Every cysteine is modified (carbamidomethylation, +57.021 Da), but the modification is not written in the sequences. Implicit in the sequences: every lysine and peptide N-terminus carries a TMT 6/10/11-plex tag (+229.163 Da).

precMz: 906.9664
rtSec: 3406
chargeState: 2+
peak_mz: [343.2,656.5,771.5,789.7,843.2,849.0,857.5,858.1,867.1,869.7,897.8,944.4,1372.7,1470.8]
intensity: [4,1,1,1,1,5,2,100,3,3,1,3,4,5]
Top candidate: KS(+79.97)DAGISSADAPR
Assignment confidence: probable, 85%
Other candidates: n/a
Elemental formula: C67[13C]8H128N19[15N]2O28P
Calculated monoisotopic mass: 1811.9184 Da
Precursor mass error: -0.1 ppm
Cleavages seen: 2 of 12
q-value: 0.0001
Protein match: Leucine-rich repeat and immunoglobulin-like domain-containing nogo receptor-interacting protein 1 (Lingo1, Q9D1T0)
Observed mass: 1811.918 Da
Peaks accounted for:
* 343.2 = y3
* 656.5 = b2-H3PO4
* 771.5 = b3-H3PO4
* 858.1 = precursor-H3PO4++
* 869.7 = b3
* 944.4 = y10
* 1372.7 = b10-H3PO4
* 1470.8 = b10

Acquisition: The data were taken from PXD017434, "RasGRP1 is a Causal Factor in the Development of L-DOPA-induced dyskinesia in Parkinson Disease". Source organism: Mus musculus. The study asks how striatal RasGRP1 contributes to L-DOPA-induced dyskinesia in a 6-hydroxydopamine lesioned mouse model of Parkinson disease. Striatum from wild type and RasGRP1 knockout mice treated with L-DOPA was analysed by TMT-labelled phosphoproteomics, with both genotypes multiplexed in each plex. Experimental condition: material: striatum; treatment: L-DOPA; extract: phosphopeptide enrichment (Fe-NTA). Proteins were cut into peptides with trypsin. Fragmentation was carried out by CID, with Orbitrap Fusion as the instrument. Expect fragment mass errors of up to 0.5 m/z.